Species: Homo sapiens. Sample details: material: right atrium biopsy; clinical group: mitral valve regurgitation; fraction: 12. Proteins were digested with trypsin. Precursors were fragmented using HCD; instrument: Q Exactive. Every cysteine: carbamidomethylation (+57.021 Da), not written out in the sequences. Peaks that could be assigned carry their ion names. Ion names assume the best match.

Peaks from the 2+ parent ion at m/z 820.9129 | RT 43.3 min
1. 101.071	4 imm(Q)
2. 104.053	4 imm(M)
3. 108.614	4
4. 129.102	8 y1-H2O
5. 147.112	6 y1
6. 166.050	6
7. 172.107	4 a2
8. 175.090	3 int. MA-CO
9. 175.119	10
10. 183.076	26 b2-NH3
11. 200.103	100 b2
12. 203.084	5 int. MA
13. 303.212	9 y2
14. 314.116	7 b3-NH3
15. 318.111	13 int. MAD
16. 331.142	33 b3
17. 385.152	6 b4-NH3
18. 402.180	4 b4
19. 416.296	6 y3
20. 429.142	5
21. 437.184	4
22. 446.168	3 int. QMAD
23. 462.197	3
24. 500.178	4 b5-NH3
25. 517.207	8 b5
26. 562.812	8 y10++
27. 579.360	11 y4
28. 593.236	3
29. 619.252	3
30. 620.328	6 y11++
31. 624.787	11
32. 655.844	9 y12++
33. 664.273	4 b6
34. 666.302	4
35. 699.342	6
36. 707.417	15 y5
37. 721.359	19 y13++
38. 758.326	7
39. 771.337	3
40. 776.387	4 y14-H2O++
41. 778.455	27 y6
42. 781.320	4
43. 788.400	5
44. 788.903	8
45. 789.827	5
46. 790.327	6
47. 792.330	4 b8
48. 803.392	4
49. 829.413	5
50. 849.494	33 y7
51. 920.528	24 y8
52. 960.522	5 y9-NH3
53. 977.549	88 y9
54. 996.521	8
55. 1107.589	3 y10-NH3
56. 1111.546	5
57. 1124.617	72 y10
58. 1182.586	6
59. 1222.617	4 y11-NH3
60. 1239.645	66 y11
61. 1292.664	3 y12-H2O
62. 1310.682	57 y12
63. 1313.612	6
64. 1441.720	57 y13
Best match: AQMADFGAAAQYLRK, probability 99%
Calculated monoisotopic mass: 1639.8141 Da | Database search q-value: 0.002 | From protein: Myosin-6 (MYH6, P13533) | Protein positions: 4-18 | Species: Homo sapiens | Specificity: one end was not made by the enzyme